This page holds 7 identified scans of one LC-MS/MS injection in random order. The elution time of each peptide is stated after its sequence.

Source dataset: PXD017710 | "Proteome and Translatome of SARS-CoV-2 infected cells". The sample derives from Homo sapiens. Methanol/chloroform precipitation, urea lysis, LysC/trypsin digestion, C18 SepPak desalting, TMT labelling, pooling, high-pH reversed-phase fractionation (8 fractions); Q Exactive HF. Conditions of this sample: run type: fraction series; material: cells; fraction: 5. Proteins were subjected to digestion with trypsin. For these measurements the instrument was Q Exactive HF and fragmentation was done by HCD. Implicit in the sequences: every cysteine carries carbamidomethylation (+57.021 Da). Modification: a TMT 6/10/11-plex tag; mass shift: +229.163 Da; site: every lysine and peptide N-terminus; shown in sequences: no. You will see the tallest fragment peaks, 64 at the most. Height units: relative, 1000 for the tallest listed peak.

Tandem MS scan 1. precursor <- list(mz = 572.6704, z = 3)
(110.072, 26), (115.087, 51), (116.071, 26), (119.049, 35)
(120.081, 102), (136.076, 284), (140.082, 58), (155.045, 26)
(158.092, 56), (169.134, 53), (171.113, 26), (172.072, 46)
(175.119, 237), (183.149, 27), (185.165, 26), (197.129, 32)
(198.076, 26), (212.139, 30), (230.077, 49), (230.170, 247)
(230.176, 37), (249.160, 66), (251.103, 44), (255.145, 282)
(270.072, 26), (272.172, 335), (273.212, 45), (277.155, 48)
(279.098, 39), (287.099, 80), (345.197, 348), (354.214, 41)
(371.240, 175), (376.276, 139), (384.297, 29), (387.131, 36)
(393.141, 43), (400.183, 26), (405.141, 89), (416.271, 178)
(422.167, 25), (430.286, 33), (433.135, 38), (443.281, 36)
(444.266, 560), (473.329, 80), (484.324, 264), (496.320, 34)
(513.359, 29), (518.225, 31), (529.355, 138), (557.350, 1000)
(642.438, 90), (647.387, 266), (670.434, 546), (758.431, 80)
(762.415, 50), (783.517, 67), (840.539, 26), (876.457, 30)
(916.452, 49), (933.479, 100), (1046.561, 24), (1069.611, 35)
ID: DVLLLGNDYIVPR (99%)
Peak annotations:
| m/z | ion |
|---|---|
| 136.076 | imm(Y) |
| 158.092 | y1-17 |
| 169.134 | int VP-28 |
| 171.113 | int LG |
| 172.072 | int GN |
| 175.119 | y1 |
| 197.129 | int VP |
| 230.077 | int ND |
| 230.170 | intact tag |
| 249.160 | int YI-28 |
| 251.103 | int DY-28 |
| 255.145 | y2-17 |
| 272.172 | y2 |
| 277.155 | int YI |
| 279.098 | int DY |
| 287.099 | int GND |
| 345.197 | b1 |
| 354.214 | y3-17 |
| 371.240 | y3 |
| 393.141 | int NDY |
| 400.183 | int LGND |
| 416.271 | a2 |
| 444.266 | b2 |
| 484.324 | y4 |
| 529.355 | a3 |
| 557.350 | b3 |
| 642.438 | a4 |
| 647.387 | y5 |
| 670.434 | b4 |
| 762.415 | y6 |
| 783.517 | b5 |
| 840.539 | b6 |
| 876.457 | y7 |
| 916.452 | y8-17 |
| 933.479 | y8 |
| 1046.561 | y9 |
| 1069.611 | b8 |
RT (min): 116.3

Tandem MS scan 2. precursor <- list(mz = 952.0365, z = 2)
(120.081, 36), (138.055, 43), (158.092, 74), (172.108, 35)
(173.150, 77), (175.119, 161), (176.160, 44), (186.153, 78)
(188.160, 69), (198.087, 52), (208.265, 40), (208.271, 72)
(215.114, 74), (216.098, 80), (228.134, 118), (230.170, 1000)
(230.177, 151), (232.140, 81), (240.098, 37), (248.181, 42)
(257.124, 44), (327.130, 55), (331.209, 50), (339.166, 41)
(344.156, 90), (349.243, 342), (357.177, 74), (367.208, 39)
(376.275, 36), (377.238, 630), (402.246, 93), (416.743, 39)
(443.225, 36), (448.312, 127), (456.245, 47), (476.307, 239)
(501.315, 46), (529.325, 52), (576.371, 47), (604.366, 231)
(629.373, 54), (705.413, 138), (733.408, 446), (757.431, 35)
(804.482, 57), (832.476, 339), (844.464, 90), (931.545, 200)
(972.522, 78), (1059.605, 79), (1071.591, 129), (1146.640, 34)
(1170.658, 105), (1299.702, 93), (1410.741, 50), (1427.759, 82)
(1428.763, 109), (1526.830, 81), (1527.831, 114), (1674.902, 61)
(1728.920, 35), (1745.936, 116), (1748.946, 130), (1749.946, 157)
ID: FVQEVVQSQQVAVGR (99%)
Peak annotations:
| m/z | ion |
|---|---|
| 120.081 | imm(F) |
| 158.092 | y1-17 |
| 175.119 | y1 |
| 198.087 | int QS-18 |
| 215.114 | y2-17 |
| 216.098 | int QS |
| 228.134 | int VQ |
| 230.170 | intact tag |
| 232.140 | y2 |
| 257.124 | int QQ |
| 331.209 | y3 |
| 339.166 | int VQE-18 |
| 344.156 | int QSQ |
| 349.243 | a1 |
| 357.177 | int VQE |
| 377.238 | b1 |
| 402.246 | y4 |
| 443.225 | int VQSQ |
| 448.312 | a2 |
| 456.245 | int VQEV |
| 476.307 | b2 |
| 501.315 | y5 |
| 576.371 | a3 |
| 604.366 | b3 |
| 629.373 | y6 |
| 705.413 | a4 |
| 733.408 | b4 |
| 757.431 | y7 |
| 804.482 | a5 |
| 832.476 | b5 |
| 844.464 | y8 |
| 931.545 | b6 |
| 972.522 | y9 |
| 1059.605 | b7 |
| 1071.591 | y10 |
| 1146.640 | b8 |
| 1170.658 | y11 |
| 1299.702 | y12 |
| 1410.741 | y13-17 |
| 1427.759 | y13 |
| 1428.763 | y13 iso1 |
| 1526.830 | y14 |
| 1527.831 | y14 iso1 |
RT (min): 83.0

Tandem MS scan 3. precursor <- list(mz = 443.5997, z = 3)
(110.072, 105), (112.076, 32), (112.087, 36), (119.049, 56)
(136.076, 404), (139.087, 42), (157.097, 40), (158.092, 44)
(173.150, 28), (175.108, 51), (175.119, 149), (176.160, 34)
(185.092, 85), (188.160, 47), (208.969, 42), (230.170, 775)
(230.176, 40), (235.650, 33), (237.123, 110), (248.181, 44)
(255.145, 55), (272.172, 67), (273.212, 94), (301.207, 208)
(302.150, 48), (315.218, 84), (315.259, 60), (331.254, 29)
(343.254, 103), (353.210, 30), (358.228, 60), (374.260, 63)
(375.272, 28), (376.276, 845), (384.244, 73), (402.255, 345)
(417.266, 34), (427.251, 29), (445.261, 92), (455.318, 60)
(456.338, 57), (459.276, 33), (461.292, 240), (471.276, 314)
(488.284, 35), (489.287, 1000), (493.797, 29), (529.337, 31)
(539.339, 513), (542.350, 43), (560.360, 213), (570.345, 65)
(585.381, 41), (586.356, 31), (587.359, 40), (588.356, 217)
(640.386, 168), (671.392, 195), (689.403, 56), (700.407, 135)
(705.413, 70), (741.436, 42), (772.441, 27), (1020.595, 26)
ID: ATSVTTYK (99%)
Peak annotations:
| m/z | ion |
|---|---|
| 136.076 | imm(Y) |
| 230.170 | intact tag |
| 273.212 | a1 |
| 301.207 | b1 |
| 374.260 | a2 |
| 376.276 | y1 |
| 384.244 | b2-18 |
| 402.255 | b2 |
| 461.292 | a3 |
| 471.276 | b3-18 |
| 489.287 | b3 |
| 539.339 | y2 |
| 560.360 | a4 |
| 570.345 | b4-18 |
| 588.356 | b4 |
| 640.386 | y3 |
| 671.392 | b5-18 |
| 689.403 | b5 |
| 741.436 | y4 |
| 772.441 | b6-18 |
RT (min): 36.4

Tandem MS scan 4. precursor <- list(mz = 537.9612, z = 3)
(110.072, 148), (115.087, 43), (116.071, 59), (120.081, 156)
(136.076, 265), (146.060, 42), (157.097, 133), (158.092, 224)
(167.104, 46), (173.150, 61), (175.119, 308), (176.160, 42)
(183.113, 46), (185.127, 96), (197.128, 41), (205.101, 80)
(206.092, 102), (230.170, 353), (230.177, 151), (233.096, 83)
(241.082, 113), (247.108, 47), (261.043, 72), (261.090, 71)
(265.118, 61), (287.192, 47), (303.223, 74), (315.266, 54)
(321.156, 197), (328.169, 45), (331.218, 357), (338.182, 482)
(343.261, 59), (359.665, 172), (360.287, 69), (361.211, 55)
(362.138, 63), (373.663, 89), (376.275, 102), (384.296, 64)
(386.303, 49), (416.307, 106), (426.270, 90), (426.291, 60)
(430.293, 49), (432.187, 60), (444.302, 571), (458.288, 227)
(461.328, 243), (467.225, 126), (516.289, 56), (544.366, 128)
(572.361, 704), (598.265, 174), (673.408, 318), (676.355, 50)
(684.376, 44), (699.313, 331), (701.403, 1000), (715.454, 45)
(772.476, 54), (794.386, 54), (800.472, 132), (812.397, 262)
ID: TLQEVLTMEYR (99%)
Peak annotations:
| m/z | ion |
|---|---|
| 136.076 | imm(Y) |
| 158.092 | y1-17 |
| 175.119 | y1 |
| 205.101 | int TM-28 |
| 230.170 | intact tag |
| 233.096 | int TM |
| 261.090 | int ME |
| 303.223 | a1 |
| 321.156 | y2-17 |
| 331.218 | b1 |
| 338.182 | y2 |
| 362.138 | int TME |
| 416.307 | a2 |
| 426.291 | b2-18 |
| 444.302 | b2 |
| 467.225 | y3 |
| 544.366 | a3 |
| 572.361 | b3 |
| 598.265 | y4 |
| 673.408 | a4 |
| 684.376 | b4-17 |
| 699.313 | y5 |
| 701.403 | b4 |
| 772.476 | a5 |
| 794.386 | y6-18 |
| 800.472 | b5 |
| 812.397 | y6 |
RT (min): 101.3

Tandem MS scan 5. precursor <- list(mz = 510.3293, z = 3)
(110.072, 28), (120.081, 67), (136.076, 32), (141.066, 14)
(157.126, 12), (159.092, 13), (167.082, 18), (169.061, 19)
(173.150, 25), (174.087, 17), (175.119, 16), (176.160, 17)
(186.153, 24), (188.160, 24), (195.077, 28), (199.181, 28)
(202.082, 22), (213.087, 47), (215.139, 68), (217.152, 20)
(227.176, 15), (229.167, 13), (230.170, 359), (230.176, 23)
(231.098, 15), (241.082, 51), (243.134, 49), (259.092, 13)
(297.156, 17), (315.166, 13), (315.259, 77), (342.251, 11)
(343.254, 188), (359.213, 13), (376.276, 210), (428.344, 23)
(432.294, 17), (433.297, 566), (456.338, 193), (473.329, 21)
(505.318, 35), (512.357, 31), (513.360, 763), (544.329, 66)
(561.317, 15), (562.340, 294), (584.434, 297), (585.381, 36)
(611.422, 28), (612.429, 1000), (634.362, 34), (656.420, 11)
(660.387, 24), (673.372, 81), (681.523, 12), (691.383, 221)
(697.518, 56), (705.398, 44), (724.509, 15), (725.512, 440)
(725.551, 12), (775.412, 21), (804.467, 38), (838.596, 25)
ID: LLGVIIEEGK (99%)
Peak annotations:
| m/z | ion |
|---|---|
| 199.181 | int II-28 |
| 215.139 | int IE-28 |
| 217.152 | y2^2 |
| 227.176 | int II |
| 230.170 | intact tag |
| 231.098 | int EE-28 |
| 241.082 | int EE-18 |
| 243.134 | int IE |
| 259.092 | int EE |
| 315.259 | a1 |
| 343.254 | b1 |
| 376.276 | y1 |
| 428.344 | a2 |
| 433.297 | y2 |
| 456.338 | b2 |
| 513.360 | b3 |
| 544.329 | y3-18 |
| 562.340 | y3 |
| 584.434 | a4 |
| 612.429 | b4 |
| 673.372 | y4-18 |
| 691.383 | y4 |
| 697.518 | a5 |
| 725.512 | b5 |
| 804.467 | y5 |
| 838.596 | b6 |
RT (min): 117.3

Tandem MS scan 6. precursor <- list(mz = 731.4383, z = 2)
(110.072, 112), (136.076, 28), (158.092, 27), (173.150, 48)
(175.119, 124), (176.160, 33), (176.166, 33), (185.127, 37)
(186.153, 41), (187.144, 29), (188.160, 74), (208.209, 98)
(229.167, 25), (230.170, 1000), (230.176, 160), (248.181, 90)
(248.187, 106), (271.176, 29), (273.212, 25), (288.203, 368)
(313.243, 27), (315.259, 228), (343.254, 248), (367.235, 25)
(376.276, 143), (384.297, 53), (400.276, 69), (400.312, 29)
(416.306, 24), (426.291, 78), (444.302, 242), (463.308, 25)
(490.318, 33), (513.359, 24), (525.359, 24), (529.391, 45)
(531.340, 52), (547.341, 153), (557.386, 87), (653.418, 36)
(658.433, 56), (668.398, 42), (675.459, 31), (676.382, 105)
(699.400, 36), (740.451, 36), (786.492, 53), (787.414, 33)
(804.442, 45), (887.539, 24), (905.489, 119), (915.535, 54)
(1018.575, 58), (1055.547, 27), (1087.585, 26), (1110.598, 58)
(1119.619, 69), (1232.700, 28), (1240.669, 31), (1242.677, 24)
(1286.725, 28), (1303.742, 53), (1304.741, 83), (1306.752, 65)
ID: LTITQEGNK (99%)
Peak annotations:
| m/z | ion |
|---|---|
| 230.170 | intact tag |
| 315.259 | a1 |
| 343.254 | b1 |
| 376.276 | y1 |
| 416.306 | a2 |
| 426.291 | b2-18 |
| 444.302 | b2 |
| 490.318 | y2 |
| 529.391 | a3 |
| 547.341 | y3 |
| 557.386 | b3 |
| 658.433 | b4 |
| 676.382 | y4 |
| 786.492 | b5 |
| 787.414 | y5-17 |
| 804.442 | y5 |
| 887.539 | a6 |
| 905.489 | y6 |
| 915.535 | b6 |
| 1018.575 | y7 |
| 1119.619 | y8 |
RT (min): 48.8

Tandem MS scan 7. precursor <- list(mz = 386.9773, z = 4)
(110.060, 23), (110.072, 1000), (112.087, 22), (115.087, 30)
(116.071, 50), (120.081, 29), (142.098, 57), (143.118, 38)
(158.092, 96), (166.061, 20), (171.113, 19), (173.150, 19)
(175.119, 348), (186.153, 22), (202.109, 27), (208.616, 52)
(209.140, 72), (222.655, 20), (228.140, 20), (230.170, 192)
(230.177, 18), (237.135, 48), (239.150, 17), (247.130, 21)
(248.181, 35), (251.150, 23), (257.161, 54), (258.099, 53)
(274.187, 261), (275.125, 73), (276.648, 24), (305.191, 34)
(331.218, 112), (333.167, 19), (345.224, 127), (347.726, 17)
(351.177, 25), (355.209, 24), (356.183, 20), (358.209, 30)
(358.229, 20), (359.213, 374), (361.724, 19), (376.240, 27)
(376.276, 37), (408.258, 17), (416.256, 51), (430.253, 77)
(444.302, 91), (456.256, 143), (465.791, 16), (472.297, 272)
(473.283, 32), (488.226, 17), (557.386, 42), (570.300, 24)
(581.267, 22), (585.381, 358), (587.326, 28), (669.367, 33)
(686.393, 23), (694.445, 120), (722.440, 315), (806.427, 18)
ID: EILHHVNQAVR (99%)
Peak annotations:
| m/z | ion |
|---|---|
| 110.072 | imm(H) |
| 112.087 | imm(R-17) |
| 143.118 | int AV-28 |
| 158.092 | y1-17 |
| 171.113 | int AV |
| 175.119 | y1 |
| 209.140 | int HV-28 |
| 230.170 | intact tag |
| 237.135 | int HV |
| 247.130 | int HH-28 |
| 251.150 | int LH |
| 257.161 | y2-17 |
| 274.187 | y2 |
| 275.125 | int HH |
| 331.218 | a1 |
| 345.224 | y3 |
| 351.177 | int HVN |
| 358.209 | b7^3 |
| 359.213 | b1 |
| 361.724 | b4^2 |
| 430.253 | b5^2 |
| 444.302 | a2 |
| 456.256 | y4-17 |
| 472.297 | b2 |
| 473.283 | y4 |
| 557.386 | a3 |
| 570.300 | y5-17 |
| 585.381 | b3 |
| 587.326 | y5 |
| 669.367 | y6-17 |
| 686.393 | y6 |
| 694.445 | a4 |
| 722.440 | b4 |
| 806.427 | y7-17 |
RT (min): 24.6